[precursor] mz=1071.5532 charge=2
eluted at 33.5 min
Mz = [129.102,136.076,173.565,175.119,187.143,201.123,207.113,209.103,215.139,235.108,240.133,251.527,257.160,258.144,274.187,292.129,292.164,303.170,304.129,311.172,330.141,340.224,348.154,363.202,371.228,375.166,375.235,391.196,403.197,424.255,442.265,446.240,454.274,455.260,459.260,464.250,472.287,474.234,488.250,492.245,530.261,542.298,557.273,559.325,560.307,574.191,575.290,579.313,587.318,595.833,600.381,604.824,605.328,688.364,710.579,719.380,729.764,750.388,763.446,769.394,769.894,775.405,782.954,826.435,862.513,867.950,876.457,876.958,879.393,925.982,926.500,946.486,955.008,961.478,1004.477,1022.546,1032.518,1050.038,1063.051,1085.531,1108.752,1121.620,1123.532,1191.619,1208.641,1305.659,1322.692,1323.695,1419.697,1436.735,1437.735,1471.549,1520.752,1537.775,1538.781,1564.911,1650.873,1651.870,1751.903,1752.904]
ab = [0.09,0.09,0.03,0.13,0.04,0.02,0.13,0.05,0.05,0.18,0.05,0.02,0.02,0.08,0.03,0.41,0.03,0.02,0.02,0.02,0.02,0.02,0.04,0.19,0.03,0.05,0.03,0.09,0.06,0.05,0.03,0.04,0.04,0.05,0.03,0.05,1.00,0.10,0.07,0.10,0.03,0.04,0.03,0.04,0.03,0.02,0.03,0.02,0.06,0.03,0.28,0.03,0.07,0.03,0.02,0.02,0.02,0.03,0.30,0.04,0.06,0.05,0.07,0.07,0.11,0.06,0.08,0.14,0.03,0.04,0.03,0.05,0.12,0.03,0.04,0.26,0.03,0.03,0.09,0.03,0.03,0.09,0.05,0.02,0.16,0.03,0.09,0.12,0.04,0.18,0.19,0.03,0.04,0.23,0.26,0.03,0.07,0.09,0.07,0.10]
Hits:
- AYGVTLTNNSVC(+57.02)VYKPTVR (99%)
Elemental formula: C94H152N26O29S
Theoretical neutral mass: 2141.0939 Da
Share of listed intensity explained: 78%
Precursor neutral mass: 2141.092 Da
Order taken from the database: A1-Y2
Marked peaks: y1+ +R (175.119), y2+ +V (274.187), y3+ +T (375.235), y4+ +P (472.287), y5+ +K (600.381), y6+ +Y (763.446), y7+ +V (862.513), y8+ +C(+57.02) (1022.546), y9+ +V (1121.620), y10+ +S (1208.641), y10++ (604.824), y11+ +N (1322.692), y12+ +N (1436.735), y13+ +T (1537.775), y13++ (769.394), y14+ +L (1650.873), y15+ +T (1751.903), y15++ (876.457), y16++ +V (925.982), b2+ +AY (235.108), b3+ +G (292.129), b4+ +V (391.196), b5+ +T (492.245), b6+ +L (605.328), y2-NH3+ (257.160), y4-H2O+ (454.274), y4-NH3+ (455.260), y10-NH3+ (1191.619), y11-NH3+ (1305.659), y12-NH3+ (1419.697), y13-NH3+ (1520.752), y15-NH3++ (867.950), b5-H2O+ (474.234), b6-H2O+ (587.318), b7-H2O+ (688.364), b10-NH3+ (1004.477), a2+ (207.113), a4+ (363.202), a5+ (464.250), int TL-CO (187.143), int VT (201.123), int TL (215.139), int GVT-H2O (240.133), int GVT (258.144), int YK (292.164), int TNN (330.141), int GVTL (371.228), imm Y (136.076), y13++ isotope (769.894), y15++ isotope (876.958), y11+ isotope (1323.695), y12+ isotope (1437.735), y13+ isotope (1538.781), y14+ isotope (1651.870), y15+ isotope (1752.904)

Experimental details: The protease used was trypsin. The experiment used Orbitrap Fusion as its mass spectrometer.